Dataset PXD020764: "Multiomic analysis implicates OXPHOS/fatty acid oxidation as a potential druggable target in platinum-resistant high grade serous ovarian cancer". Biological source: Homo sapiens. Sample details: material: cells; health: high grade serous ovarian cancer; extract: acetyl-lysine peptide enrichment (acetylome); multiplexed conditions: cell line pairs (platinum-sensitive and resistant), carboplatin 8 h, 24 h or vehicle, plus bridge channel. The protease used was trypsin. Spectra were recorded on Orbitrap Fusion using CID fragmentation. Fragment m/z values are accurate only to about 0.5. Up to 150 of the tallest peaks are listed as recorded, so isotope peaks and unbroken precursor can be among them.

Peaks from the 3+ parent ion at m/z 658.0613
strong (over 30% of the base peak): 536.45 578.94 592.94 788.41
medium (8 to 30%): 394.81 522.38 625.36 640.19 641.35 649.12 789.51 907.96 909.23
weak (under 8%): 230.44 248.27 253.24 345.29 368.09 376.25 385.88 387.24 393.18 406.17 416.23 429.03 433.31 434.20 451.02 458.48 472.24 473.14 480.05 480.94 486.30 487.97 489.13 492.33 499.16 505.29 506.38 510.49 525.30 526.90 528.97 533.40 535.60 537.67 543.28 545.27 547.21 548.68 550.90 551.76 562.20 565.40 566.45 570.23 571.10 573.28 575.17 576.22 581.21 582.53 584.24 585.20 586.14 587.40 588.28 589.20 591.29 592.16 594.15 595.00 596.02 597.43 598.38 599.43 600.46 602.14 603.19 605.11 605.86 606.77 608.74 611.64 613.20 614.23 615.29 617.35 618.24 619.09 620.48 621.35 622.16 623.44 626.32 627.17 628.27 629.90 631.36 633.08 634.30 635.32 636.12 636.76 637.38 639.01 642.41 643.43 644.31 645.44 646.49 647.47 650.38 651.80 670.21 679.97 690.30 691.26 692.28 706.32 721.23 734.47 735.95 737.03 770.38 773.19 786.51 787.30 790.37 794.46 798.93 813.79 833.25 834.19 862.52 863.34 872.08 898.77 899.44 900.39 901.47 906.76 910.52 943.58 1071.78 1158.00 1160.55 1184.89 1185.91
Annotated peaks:
y1+ +K(tmt) 376.25
y2+ +E 505.29
y3+ +E 634.30
y4+ +G 691.26
y5+ +P 788.41
y5++ 394.81
y6+ +I 901.47
y8++ +K(ac)Q 600.46
b1+ +(tmt)-K(tmt) 587.40
b5++ 536.45
b6++ +I 592.94
b9++ +PGE 734.47
b10++ +E 798.93
y3-NH3+ 617.35
y2+ isotope 506.38
b1+ isotope 588.28
y4+ isotope 692.28
y5+ isotope 789.51
Putative IDs:
- (tmt)-K(tmt)GEK(ac)QIPGEEK(tmt): 99%
Molecular formula: C79[13C]12H153N18[15N]3O26
Share of listed intensity explained: 42%
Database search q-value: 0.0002
Protein: Bromodomain-containing protein 7 (BRD7, Q9NPI1)
Protein positions: 68-78
Order not shown by the fragments: G2-E3, K4-Q5